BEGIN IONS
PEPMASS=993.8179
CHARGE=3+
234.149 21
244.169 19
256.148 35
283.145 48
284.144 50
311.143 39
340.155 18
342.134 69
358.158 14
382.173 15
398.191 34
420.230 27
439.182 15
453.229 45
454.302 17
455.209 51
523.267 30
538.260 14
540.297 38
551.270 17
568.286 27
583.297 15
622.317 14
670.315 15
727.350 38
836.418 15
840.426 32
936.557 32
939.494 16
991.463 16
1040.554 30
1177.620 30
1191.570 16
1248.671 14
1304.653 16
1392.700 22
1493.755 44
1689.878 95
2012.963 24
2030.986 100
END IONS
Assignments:
234.149	y2+ +SK
420.230	y3+ +W
583.297	y4+ +Y
670.315	y5+ +S
727.350	y6+ +G
840.426	y7+ +L
939.494	y8+ +V
1040.554	y9+ +T
1177.620	y10+ +H
1248.671	y11+ +A
1392.700	y13+ +GS
1493.755	y14+ +T
1689.878	y16+ +PV
2030.986	y19+ +PED
311.143	b2+ +YF
382.173	b3+ +A
836.418	y16-H2O++
2012.963	y19-H2O+
283.145	a2+
256.148	int PW-CO
284.144	int PW
342.134	int PED
358.158	int WNG
398.191	int PWN
439.182	int PEDP
455.209	int PWNG
538.260	int PEDPV
568.286	int PWNGI
Top candidate: YFAPWNGIPEDPVTGSAHTVLGSYWSK, 99%
Theoretical neutral mass: 2978.4239 Da
Mass error: +2.7 ppm
Intensity explained: 77%
Bond coverage: 16 of 26
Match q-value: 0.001
Order taken from the database: Y1-F2, P4-I8, P9-D11, P12-V13, G15-S16, S26-K27

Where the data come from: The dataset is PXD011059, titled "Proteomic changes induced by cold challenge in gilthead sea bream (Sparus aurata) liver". Source organism: Sparus aurata. Conditions of this sample: material: liver (pool of three fish); time: t2 (end of 4-week cold maintenance at 11 °C); medium: experimental feed formulation; setting: recirculating aquaculture system tanks; extract: urea/thiourea/CHAPS protein extract, filter-aided tryptic digest. The protease here was trypsin. Spectra from Q-Tof Ultima.